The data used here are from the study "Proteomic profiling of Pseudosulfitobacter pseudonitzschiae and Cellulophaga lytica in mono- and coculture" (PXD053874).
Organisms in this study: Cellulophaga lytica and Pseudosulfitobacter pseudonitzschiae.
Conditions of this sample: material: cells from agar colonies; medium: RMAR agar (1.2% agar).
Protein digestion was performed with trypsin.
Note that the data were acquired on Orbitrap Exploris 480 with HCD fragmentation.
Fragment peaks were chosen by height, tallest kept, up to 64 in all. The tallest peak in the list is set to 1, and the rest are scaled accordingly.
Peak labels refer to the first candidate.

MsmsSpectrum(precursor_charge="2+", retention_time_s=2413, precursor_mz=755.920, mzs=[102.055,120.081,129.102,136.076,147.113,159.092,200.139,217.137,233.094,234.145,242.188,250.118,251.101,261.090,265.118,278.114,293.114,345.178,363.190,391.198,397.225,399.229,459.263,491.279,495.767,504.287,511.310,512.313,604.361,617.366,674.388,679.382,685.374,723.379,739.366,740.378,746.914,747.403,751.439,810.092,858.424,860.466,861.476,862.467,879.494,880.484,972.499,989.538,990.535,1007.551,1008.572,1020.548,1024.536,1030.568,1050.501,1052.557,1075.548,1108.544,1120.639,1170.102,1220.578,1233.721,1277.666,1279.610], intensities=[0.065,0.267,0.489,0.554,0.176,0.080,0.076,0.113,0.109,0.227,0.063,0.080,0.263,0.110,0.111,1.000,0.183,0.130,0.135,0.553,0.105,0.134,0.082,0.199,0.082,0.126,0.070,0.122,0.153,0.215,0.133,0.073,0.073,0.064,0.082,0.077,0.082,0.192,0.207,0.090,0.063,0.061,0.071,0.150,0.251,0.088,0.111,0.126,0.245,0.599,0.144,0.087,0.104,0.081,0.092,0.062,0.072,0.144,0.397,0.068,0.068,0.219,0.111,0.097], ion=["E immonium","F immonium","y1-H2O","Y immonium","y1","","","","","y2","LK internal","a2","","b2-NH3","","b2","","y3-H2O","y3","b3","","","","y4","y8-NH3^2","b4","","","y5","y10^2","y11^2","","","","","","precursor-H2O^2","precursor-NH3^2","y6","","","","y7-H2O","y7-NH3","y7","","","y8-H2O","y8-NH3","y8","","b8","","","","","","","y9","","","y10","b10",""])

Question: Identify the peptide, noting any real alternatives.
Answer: YNLLQQFLKESK
Conf.: 99%
Other candidates: none

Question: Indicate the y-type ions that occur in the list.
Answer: y1, y2, y3, y4, y5, y6, y7, y8, y9, y10 and y11.

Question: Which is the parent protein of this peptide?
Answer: Conserved protein, with weak BamHI domain (Celly_2096, F0REE2, Cellulophaga lytica), residues 1208 to 1219.